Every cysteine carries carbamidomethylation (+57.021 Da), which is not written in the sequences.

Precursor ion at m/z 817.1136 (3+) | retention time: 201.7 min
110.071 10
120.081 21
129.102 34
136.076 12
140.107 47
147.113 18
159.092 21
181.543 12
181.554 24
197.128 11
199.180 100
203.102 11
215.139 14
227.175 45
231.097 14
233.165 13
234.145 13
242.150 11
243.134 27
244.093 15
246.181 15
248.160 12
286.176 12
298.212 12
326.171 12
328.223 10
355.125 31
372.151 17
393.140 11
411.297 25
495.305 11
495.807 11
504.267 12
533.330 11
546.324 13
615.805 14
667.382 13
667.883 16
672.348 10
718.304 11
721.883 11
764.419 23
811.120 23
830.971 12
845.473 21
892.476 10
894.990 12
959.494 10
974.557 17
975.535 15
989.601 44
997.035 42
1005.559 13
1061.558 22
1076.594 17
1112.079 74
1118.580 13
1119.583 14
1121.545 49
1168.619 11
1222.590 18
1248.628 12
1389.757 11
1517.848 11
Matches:
* IITEGFEAAKEK(+56.03)ALQFLEEVK [high]
Mods: propionylation on K12; Molecular formula: C113H181N25O35; Calculated mass: 2448.3152 Da; Precursor error: +1.5 ppm; Backbone bonds with an ion: 14 of 20; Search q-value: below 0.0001; Taxon: Homo sapiens; Measured neutral mass: 2448.319 Da; Residues whose order the peaks leave open: G5-F6, E7-A9, E11-K12, F16-L17
Fragment assignments:
- 120.081: imm(F)
- 129.102: y_1-H2O
- 147.113: y_1
- 199.180: a_2
- 227.175: b_2
- 246.181: y_2
- 328.223: b_3
- 504.267: y_4
- 764.419: y_6
- 892.476: y_7
- 894.990: y_15++
- 997.035: y_17++
- 1005.559: y_8
- 1061.558: y_18++
- 1076.594: y_9
- 1112.079: y_19++
- 1168.619: y_20++
- 1389.757: y_11
- 1517.848: y_12

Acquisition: Species listed for the study: Escherichia coli and Homo sapiens. Sample conditions: strain: A549; material: cells; treatment: no fixation; dose: 1 mM labeling reagent; time: 30 min labeling; medium: Ham's F-12K with 10% FBS. The protease used was trypsin. Setup: Orbitrap Eclipse, HCD.